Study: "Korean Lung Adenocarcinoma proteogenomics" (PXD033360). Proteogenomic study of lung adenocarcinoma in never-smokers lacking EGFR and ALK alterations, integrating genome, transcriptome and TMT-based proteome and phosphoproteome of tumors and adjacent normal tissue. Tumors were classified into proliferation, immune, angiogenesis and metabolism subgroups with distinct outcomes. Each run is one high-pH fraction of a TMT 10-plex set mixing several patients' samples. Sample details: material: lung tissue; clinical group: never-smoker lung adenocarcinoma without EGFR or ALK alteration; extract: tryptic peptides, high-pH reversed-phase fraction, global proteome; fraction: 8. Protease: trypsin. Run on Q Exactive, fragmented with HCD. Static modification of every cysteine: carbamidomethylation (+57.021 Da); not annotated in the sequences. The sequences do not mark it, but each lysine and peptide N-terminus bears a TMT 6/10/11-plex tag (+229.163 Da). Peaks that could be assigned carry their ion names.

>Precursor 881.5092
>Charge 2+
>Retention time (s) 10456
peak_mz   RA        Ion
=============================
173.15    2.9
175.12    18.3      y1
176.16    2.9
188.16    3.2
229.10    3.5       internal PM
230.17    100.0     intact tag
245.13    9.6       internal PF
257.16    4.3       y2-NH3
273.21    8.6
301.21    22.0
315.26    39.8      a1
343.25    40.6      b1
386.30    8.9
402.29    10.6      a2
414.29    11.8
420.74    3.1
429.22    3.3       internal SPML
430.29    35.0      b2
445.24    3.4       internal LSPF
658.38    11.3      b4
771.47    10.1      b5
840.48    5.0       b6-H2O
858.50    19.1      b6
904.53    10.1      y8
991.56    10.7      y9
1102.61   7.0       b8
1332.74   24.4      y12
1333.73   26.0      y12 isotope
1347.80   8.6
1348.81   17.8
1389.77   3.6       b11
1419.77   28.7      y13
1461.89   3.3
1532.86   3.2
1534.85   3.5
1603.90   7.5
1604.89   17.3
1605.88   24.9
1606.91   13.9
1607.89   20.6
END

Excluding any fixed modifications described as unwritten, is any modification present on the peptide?
No reportable modification.

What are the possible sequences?
ISPMLSPFISSVVR [confident]